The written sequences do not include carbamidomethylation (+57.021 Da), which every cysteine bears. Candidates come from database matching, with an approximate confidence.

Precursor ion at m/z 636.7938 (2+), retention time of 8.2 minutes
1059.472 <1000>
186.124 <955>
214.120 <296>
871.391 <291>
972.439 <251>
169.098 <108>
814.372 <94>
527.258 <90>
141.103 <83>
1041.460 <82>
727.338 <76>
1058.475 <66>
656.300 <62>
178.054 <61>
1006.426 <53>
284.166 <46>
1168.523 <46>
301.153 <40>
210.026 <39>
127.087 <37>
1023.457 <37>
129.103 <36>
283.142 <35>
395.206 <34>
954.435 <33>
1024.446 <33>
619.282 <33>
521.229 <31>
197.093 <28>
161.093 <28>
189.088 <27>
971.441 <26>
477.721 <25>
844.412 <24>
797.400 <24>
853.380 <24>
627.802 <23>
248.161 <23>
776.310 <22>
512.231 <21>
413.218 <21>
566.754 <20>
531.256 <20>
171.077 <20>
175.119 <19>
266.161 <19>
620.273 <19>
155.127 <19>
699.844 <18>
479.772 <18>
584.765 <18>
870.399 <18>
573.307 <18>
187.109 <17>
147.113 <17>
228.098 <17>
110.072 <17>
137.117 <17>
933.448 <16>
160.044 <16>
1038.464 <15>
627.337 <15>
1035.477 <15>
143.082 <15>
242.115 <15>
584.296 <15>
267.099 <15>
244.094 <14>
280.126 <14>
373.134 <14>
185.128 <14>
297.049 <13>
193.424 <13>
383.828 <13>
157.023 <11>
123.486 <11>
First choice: NVSTGSAENEEK(+8.01) (prob. 99%)
Mods: a heavy SILAC label on K12
Molecular formula: C43[13C]6H81N13[15N]2O24
Mass error: +0.8 ppm
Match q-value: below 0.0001
Protein: C-Jun-amino-terminal kinase-interacting protein 4 (SPAG9, O60271)
Fragment matches:
155.127: y1
413.218: y3
527.258: y4
656.300: y5
727.338: y6
814.372: y7
871.391: y8
972.439: y9
1059.472: y10
214.120: b2
301.153: b3
137.117: y1-H2O
266.161: y2-H2O
395.206: y3-H2O
853.380: y8-H2O
954.435: y9-H2O
477.721: y9-H2O^2
1041.460: y10-H2O
521.229: y10-H2O^2
197.093: b2-NH3
283.142: b3-H2O
186.124: a2
161.093: ST-CO internal
169.098: VS-H2O internal
171.077: ST-H2O internal
187.109: VS internal
189.088: ST internal
244.094: EN internal

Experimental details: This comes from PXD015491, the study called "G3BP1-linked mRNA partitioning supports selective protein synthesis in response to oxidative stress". organism=Homo sapiens. The study asks how the stress granule nucleator G3BP1 partitions mRNAs and proteins under arsenite-induced oxidative stress in prostate cancer PC-3 cells. For proteomics, APEX proximity labelling compared heavy SILAC cells expressing APEX-G3BP1 with light SILAC cells expressing empty APEX vector, with or without arsenite. Biotinylated proteins were pulled down with streptavidin and the light and heavy samples were mixed per run. Sample details: strain: PC-3; material: cells; extract: streptavidin pull-down of APEX-biotinylated proteins; silac mix: light empty-vector APEX control and heavy APEX-G3BP1. Proteolysis was carried out with trypsin. The peptide ions were fragmented by HCD; the mass spectrometer was Orbitrap Fusion Lumos.